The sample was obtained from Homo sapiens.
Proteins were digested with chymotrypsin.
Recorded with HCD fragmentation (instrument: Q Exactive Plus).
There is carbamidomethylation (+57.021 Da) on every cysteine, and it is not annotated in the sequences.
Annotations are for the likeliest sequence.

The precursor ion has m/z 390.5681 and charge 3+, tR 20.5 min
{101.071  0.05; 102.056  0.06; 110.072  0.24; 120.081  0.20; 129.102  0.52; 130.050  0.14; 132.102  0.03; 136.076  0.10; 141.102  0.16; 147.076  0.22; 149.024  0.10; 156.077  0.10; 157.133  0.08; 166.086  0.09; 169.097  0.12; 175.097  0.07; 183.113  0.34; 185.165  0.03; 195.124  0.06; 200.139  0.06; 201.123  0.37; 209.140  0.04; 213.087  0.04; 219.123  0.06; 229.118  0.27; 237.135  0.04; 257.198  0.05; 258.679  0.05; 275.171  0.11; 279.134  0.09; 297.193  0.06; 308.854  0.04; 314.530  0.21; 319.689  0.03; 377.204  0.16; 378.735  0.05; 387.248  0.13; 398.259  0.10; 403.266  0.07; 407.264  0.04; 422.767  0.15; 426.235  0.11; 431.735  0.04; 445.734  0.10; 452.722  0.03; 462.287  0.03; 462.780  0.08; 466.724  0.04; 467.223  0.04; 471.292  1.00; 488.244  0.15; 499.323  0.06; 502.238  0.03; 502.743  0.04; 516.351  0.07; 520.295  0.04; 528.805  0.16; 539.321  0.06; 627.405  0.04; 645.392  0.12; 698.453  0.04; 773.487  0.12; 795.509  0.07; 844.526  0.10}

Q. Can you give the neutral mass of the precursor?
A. Applying (m/z − 1.00728) × 3 yields 1168.682 Da.

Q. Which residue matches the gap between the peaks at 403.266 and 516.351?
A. Delta = 113.085; match: leucine or isoleucine (L/I) (residue mass 113.084).

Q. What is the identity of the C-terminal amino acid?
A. Residue: glutamine (Q).

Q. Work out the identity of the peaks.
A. y1 +Q 147.076, y2 +K 275.171, y3 +K 403.266, y4 +I 516.351, y4(2+) 258.679, y5 +E 645.392, y6 +K 773.487, y6(2+) 387.248, y7 +A 844.526, y7(2+) 422.767, y8(2+) +P 471.292, y8(3+) 314.530, y9(2+) +D 528.805, b2 +LD 229.118, y1-NH3 130.050, y4-NH3 499.323, y6-NH3(2+) 378.735, y8-H2O(2+) 462.287, y8-NH3(2+) 462.780, y9-NH3(2+) 520.295, a2 201.123, internal-PA-CO 141.102, internal-PA 169.097, internal-AK 200.139, internal-DP 213.087, internal-KK 257.198, internal-PAK 297.193, internal-PAKE 426.235, internal-PAKEI 539.321, immonium Q 101.071, immonium E 102.056

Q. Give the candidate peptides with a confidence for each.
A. LDPAKEIKKQ, probability 99%